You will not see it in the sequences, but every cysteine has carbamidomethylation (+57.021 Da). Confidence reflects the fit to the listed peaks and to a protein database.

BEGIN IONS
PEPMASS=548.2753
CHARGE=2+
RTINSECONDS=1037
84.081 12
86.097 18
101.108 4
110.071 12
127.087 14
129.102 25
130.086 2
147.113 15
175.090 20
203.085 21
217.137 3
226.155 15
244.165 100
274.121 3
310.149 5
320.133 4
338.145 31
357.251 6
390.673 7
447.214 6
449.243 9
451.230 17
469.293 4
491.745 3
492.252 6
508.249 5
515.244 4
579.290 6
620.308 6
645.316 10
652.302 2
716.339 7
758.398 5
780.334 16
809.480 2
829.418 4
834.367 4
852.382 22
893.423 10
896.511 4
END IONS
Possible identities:
#1 (ac)-ASHLGAGTDPK (0.99)
Mods: acetylation on the N-terminus
Share of listed intensity explained: 67%
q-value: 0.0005
Protein's organism: Psylliodes chrysocephalus
Neutral mass: 1094.536 Da
Residues the ladder does not order: S2-H3, G7-D9
Matched peaks: 244.165 y2; 338.145 b3; 129.102 y1-H2O; 852.382 b9; 86.097 imm L/I; 451.230 b4; 147.113 y1; 226.155 y2-H2O; 84.081 imm K-NH3; 110.071 imm H; 645.316 y7; 579.290 b6; 758.398 y8; 508.249 b5; 310.149 a3; 320.133 b3-H2O; 834.367 b9-H2O; 101.108 imm K; 491.745 y10++; 130.086 y1-NH3

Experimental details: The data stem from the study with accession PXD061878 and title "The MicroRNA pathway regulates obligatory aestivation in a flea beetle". Species of origin: Psylliodes chrysocephalus. Sample conditions: material: whole body, adult females (pool of 4). Enzyme used for proteolysis: trypsin. MS2 spectra: HCD, acquired on Q Exactive.